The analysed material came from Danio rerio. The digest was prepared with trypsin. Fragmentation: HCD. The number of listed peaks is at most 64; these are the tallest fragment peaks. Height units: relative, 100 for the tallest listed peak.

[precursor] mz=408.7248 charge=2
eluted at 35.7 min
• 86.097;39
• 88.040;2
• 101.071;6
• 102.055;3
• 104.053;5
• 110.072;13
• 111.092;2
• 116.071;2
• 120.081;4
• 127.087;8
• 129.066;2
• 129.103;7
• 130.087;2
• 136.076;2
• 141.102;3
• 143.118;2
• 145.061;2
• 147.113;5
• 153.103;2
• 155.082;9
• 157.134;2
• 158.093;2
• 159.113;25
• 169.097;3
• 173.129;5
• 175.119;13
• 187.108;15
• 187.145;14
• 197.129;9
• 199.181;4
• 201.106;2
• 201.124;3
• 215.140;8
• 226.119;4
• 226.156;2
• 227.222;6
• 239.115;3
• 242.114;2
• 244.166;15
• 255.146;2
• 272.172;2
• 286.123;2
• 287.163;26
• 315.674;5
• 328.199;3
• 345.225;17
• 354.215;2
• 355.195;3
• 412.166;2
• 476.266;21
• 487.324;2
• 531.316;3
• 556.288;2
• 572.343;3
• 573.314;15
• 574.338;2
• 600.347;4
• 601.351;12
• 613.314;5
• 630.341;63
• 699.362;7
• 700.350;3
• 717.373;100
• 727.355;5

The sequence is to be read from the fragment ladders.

In neutral form, the 2+ precursor at m/z 408.7248 has a mass of 815.435 Da.

y series, read from the C-terminus, starting from water plus a proton (19.018):
y1 175.119: +156.101 = R
y3 345.225: +170.106 = a gap that could be A + V, or G + L/I
y4 476.266: +131.041 = M
y5 573.314: +97.048 = P
y6 630.341: +57.027 = G
y7 717.373: +87.032 = S
MH+ minus the last y ion: 99.07 = V

From these steps alone: VSGPM[gap 170.106]R.

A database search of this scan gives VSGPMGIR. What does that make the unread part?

170.106: GI, 170.106 by calculation
The whole peptide comes to 815.432 Da, against 815.435 measured.

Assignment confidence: 99%
Ions assigned: 717.373 is y7; 630.341 is y6; 86.097 is immonium L/I; 287.163 is y5++; 159.113 is a2; 476.266 is y4; 345.225 is y3; 573.314 is y5; 187.108 is b2; 175.119 is y1; 155.082 is int. GP; 127.087 is int. GP-CO; 699.362 is y7-H2O; 315.674 is y6++; 613.314 is y6-NH3; 104.053 is immonium M; 226.119 is b3-H2O; 328.199 is y3-NH3; 700.350 is y7-NH3; 169.097 is b2-H2O; 158.093 is y1-NH3; 242.114 is int. SGP; 556.288 is y5-NH3; 286.123 is int. GPM; 145.061 is int. SG